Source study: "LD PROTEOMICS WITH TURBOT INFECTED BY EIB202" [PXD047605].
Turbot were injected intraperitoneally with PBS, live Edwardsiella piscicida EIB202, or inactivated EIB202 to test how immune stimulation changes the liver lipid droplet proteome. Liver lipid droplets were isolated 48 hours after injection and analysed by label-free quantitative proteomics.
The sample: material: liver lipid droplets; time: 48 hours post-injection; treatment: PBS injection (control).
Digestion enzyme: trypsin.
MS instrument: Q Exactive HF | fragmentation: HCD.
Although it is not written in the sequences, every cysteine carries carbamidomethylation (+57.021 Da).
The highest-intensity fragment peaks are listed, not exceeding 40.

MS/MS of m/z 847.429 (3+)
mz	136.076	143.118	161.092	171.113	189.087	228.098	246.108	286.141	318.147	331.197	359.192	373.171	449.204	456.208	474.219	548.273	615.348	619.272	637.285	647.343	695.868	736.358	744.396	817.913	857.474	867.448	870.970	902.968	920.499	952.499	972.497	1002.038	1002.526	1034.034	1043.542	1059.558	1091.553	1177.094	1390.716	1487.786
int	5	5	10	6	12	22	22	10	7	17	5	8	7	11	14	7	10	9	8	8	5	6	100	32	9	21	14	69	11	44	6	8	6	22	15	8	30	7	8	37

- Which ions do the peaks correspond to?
  imm Y (136.08), int. GL-CO (143.12), a2 (161.09), int. GL (171.11), b2 (189.09), b3-H2O (228.10), b3 (246.11), int. GLD (286.14), int. AVM[Oxidation] (318.15), a4 (331.20), b4 (359.19), int. SGLD (373.17), int. GLDY (449.20), b5-H2O (456.21), b5 (474.22), y5 (615.35), b6-H2O (619.27), b6 (637.29), y11²⁺ (647.34), y12²⁺ (695.87), b7 (736.36), y13²⁺ (744.40), y14²⁺ (817.91), y7 (857.47), y15²⁺ (867.45), y16-CH4SO²⁺ (870.97), y16²⁺ (902.97), y17-CH4SO²⁺ (920.50), y17²⁺ (952.50), y8 (972.50), y18-CH4SO²⁺ (1002.04), y18²⁺ (1034.03), y9 (1043.54), y19²⁺ (1091.55), y13 (1487.79)

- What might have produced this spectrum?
  TSGLDYVAVM[Oxidation]PPHIADELPLTER - 99%